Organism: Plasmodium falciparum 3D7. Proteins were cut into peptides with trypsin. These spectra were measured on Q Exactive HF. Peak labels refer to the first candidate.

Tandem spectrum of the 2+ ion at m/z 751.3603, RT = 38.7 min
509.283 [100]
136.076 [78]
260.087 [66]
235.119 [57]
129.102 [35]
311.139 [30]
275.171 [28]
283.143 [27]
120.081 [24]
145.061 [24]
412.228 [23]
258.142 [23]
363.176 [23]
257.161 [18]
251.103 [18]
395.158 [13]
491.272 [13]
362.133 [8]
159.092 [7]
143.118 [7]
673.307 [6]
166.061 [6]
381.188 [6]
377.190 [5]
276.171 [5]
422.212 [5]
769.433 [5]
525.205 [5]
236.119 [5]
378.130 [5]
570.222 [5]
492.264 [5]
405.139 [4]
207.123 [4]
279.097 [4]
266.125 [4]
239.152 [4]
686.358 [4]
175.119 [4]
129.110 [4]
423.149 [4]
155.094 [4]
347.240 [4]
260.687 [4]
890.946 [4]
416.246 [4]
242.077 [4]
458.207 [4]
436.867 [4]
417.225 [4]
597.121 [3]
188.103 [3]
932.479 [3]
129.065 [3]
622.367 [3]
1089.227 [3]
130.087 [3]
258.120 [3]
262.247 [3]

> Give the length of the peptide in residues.
Length: 12 residues.

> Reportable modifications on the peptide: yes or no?
No, none.

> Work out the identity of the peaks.
y2 +QK 275.171; y3 +H 412.228; y4 +P 509.283; y5 +I 622.367; y6 +F 769.433; b2 +SG 145.061; b3 +D 260.087; b4 +Y 423.149; b5 +F 570.222; y1-18 129.102; y1-17 130.087; y2-18 257.161; y2-17 258.142; y4-18 491.272; b3-18 242.077; b4-18 405.139; a4 395.158; PH-28 internal 207.123; PH internal 235.119; DY-28 internal 251.103; HQ internal 266.125; DY internal 279.097; YF-28 internal 283.143; YF internal 311.139; PHQ internal 363.176; FYF internal 458.207; imm F 120.081; imm Y 136.076

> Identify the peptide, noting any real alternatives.
SGDYFYFIPHQK
Confidence: 99%

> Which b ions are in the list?
b2, b3, b4 and b5.